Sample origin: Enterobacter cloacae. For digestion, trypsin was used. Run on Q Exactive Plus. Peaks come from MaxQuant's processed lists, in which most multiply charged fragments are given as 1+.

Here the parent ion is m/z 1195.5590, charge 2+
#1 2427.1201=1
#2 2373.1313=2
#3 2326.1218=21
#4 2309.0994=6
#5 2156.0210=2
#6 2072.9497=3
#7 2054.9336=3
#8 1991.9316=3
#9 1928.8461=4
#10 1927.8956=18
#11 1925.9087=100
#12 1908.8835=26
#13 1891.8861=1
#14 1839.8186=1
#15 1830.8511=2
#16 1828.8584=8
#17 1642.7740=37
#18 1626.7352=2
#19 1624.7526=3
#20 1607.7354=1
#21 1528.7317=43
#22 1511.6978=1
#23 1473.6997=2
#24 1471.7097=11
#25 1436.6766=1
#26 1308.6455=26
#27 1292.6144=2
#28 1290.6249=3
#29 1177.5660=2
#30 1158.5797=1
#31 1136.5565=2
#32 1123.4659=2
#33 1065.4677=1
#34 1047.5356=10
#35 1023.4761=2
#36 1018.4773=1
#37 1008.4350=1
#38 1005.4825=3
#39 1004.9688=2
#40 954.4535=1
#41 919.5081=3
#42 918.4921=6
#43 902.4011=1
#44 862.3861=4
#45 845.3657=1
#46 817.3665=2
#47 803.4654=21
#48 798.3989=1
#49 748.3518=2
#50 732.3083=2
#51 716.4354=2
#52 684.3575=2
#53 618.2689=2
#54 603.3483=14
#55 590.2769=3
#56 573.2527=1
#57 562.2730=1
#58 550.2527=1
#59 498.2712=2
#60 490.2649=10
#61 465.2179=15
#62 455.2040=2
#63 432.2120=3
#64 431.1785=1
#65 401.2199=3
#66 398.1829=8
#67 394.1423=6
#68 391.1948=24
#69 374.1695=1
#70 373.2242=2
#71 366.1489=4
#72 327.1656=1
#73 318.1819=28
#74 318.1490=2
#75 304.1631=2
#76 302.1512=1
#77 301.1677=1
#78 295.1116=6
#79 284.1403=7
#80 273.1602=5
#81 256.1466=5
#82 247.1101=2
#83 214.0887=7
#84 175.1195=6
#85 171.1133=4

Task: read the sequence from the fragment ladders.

For the precursor at m/z 1195.5590 in charge state 2+, the neutral mass is 2389.103 Da.

y-ion ladder, read starting at the C-terminus, from H2O plus a proton (19.018):
y1 175.1195: +156.1017 = R
y2 304.1631: +129.0436 = E
y3 391.1948: +87.0317 = S
y4 490.2649: +99.0701 = V
y5 603.3483: +113.0834 = L/I
y6 716.4354: +113.0871 = L/I
y7 803.4654: +87.0300 = S
y8 918.4921: +115.0267 = D
y9 1047.5356: +129.0435 = E
y11 1308.6455: +261.1099 = possibly F + N (order not shown)
y12 1471.7097: +163.0642 = Y
y13 1528.7317: +57.0220 = G
y14 1642.7740: +114.0423 = N
y15 1828.8584: +186.0844 = W
y16 1925.9087: +97.0503 = P
y17 2072.9497: +147.0410 = M(+15.99)
What remains between the final y ion and the whole peptide (MH+)? 317.16 = a gap that this step does not resolve

Take a proton (1.007) as the start and read the b series from the N-terminus:
b2 171.1133: +170.1060 = possibly A + V, or G + L/I (order not shown)
b3 318.1819: +147.0686 = F
b4 465.2179: +147.0360 = M(+15.99)
b5 562.2730: +97.0551 = P
b6 748.3518: +186.0788 = W
b7 862.3861: +114.0343 = N

So far the sequence reads [gap 170.1060]FM(ox)PWNGY[gap 261.1099]EDSLLVSER, with masses in place of the unread parts. L = Leu or Ile.

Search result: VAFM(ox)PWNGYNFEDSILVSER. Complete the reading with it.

170.1060: VA, 170.106 by calculation
261.1099: NF, 261.111 by calculation
Its calculated mass is 2389.105 Da, and the precursor gives 2389.103.

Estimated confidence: 0.99
Fragment annotation:
| m/z | ion |
|---|---|
| 171.11 | b2 |
| 175.12 | y1 |
| 256.15 | internal PW-CO |
| 284.14 | internal PW |
| 295.11 | internal FM(ox) |
| 304.16 | y2 |
| 318.18 | b3 |
| 366.15 | internal AFM(ox) |
| 374.17 | y3-NH3 |
| 391.19 | y3 |
| 398.18 | internal PWN |
| 401.22 | b4-CH4SO |
| 431.18 | internal M(ox)PW |
| 455.20 | internal PWNG |
| 465.22 | b4 |
| 490.26 | y4 |
| 498.27 | b5-CH4SO |
| 562.27 | b5 |
| 603.35 | y5 |
| 618.27 | internal PWNGY |
| 684.36 | b6-CH4SO |
| 716.44 | y6 |
| 732.31 | internal PWNGYN |
| 748.35 | b6 |
| 798.40 | b7-CH4SO |
| 803.47 | y7 |
| 845.37 | b7-NH3 |
| 862.39 | b7 |
| 918.49 | y8 |
| 954.45 | y16-H2O 2+ |
| 1018.48 | b9-CH4SO |
| 1047.54 | y9 |
| 1290.62 | y11-H2O |
| 1308.65 | y11 |
| 1471.71 | y12 |
| 1511.70 | y13-NH3 |
| 1528.73 | y13 |
| 1624.75 | y14-H2O |
| 1642.77 | y14 |
| 1828.86 | y15 |
| 1908.88 | y16-NH3 |
| 1925.91 | y16 |
| 2054.93 | y17-H2O |
| 2072.95 | y17 |
| 2156.02 | y18-CH4SO |